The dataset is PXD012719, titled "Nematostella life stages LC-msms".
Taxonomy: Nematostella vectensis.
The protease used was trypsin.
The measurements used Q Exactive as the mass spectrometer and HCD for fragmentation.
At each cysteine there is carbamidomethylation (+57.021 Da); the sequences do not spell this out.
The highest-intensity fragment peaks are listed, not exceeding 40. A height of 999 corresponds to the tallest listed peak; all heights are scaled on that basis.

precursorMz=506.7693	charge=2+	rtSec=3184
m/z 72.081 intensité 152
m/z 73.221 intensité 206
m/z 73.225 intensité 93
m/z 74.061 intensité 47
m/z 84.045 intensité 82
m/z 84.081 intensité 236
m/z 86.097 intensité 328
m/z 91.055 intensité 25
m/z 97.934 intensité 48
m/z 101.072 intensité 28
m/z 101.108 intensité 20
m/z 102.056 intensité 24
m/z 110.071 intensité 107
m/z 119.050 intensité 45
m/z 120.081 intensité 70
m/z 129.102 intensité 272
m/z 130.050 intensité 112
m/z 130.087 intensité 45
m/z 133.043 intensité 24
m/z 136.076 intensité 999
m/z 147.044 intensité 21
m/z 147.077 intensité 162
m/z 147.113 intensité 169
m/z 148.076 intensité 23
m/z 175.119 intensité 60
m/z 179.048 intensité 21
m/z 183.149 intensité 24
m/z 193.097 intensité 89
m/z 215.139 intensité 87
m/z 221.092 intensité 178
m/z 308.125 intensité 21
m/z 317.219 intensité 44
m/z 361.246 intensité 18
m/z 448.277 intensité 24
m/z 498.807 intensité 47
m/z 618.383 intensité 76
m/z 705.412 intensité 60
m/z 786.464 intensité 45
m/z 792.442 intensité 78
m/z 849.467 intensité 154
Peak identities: T immonium = 74.061; K-17 immonium = 84.081; L/I immonium = 86.097; K immonium = 101.108; y1-18 = 129.102; y1-17 = 130.087; Y immonium = 136.076; y1 = 147.113; a2 = 193.097; internal TL = 215.139; b2 = 221.092; b3 = 308.125; y3 = 361.246; y4 = 448.277; y6 = 618.383; y7 = 705.412; y8 = 792.442; y9 = 849.467
Best match: YGSSGLSTLK [almost certain]
Modified residues: none
Formula: C44H73N11O16
Monoisotopic mass: 1011.5237 Da
Share of listed intensity explained: 67%
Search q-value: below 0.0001
Species: Nematostella vectensis
Residues the ladder does not order: G5-L6, T8-L9